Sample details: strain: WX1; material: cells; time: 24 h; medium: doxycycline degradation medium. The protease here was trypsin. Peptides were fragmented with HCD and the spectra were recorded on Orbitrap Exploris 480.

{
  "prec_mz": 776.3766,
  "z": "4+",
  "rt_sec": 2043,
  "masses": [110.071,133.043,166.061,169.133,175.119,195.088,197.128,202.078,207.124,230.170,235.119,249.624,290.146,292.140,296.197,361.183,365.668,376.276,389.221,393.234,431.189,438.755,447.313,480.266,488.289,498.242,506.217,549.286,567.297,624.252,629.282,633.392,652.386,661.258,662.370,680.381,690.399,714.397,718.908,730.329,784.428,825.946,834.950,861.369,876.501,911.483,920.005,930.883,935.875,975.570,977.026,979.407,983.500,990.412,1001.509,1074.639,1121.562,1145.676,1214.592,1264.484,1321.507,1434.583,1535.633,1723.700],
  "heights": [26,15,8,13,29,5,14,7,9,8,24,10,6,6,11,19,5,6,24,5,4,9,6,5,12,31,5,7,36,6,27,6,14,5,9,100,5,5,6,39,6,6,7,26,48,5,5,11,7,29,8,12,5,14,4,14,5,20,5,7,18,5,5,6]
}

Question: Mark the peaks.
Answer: 175.119 y1; 290.146 y2; 361.183 y3; 498.242 y4; 249.624 y4++; 629.282 y5; 730.329 y6; 365.668 y6++; 861.369 y7; 431.189 y7++; 990.412 y8; 1264.484 y11; 1321.507 y12; 661.258 y12++; 1434.583 y13; 1535.633 y14; 1723.700 y16; 930.883 y17++; 979.407 y18++; 393.234 b1; 480.266 b2; 567.297 b3; 680.381 b4; 876.501 b6; 975.570 b7; 1074.639 b8; 1145.676 b9; 690.399 b11++; 718.908 b12++; 784.428 b13++; 834.950 b14++; 920.005 b16++; 977.026 b18++; 1121.562 b20++; 549.286 b3-H2O; 662.370 b4-H2O; 825.946 b14-H2O++; 652.386 a4; 169.133 internal-PV-CO; 195.088 internal-HG; 197.128 internal-PV; 207.124 internal-PH-CO; 235.119 internal-PH; 292.140 internal-PHG; 296.197 internal-PVV; 110.071 imm H; 133.043 imm C(cam); 230.170 intact tag

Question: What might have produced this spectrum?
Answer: [TMT6plex]-YSSIPVVVAPHGMTLGGGC[Carbamidomethyl]EMTMHADR
Conf.: firm